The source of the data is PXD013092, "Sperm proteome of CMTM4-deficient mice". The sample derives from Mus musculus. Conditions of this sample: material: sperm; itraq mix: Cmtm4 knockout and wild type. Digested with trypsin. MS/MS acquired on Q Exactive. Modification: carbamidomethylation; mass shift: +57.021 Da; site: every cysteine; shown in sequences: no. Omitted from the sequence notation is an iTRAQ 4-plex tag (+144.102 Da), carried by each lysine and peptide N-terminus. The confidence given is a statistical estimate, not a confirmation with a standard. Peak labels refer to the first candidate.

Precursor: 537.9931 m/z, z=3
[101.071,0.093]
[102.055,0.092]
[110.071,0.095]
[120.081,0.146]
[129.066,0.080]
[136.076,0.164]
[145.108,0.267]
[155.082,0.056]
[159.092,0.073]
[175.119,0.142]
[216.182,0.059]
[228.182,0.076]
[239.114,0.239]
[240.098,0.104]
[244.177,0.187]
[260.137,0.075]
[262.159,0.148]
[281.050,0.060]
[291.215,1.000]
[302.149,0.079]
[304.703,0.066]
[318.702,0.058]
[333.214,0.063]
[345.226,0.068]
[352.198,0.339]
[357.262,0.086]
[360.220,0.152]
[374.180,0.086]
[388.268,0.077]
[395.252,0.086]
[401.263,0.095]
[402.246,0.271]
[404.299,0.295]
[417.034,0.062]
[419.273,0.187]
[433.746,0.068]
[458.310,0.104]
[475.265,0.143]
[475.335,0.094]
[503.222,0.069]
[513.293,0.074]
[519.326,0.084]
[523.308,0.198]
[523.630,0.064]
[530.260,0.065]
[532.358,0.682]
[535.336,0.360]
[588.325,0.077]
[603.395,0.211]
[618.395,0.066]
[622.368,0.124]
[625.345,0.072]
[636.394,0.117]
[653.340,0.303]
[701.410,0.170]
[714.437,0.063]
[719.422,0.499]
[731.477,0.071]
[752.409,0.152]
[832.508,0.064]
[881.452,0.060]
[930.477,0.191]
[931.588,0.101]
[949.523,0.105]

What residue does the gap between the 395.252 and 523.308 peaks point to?
Gap of 128.056 observed, consistent with residue mass 128.059 for glutamine (Q).

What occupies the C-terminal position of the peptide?
Lysine, i.e. K.

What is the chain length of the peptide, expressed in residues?
A total of 11 residues.

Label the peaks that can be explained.
291.22 (y1), 419.27 (y2), 532.36 (y3), 395.25 (b2), 523.31 (b3), 262.16 (b3(2+)), 636.39 (b4), 318.70 (b4(2+)), 433.75 (b6(2+)), 401.26 (y2-18), 402.25 (y2-17), 360.22 (b5-18(2+)), 949.52 (b7-18), 475.27 (b7-18(2+)), 101.07 (Q immonium), 102.06 (E immonium), 110.07 (H immonium), 145.11 (tag ion)

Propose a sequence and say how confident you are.
LHQLTETLIQK, probability 99%

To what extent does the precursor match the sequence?
Computed m/z 537.9939, giving -1.5 ppm error.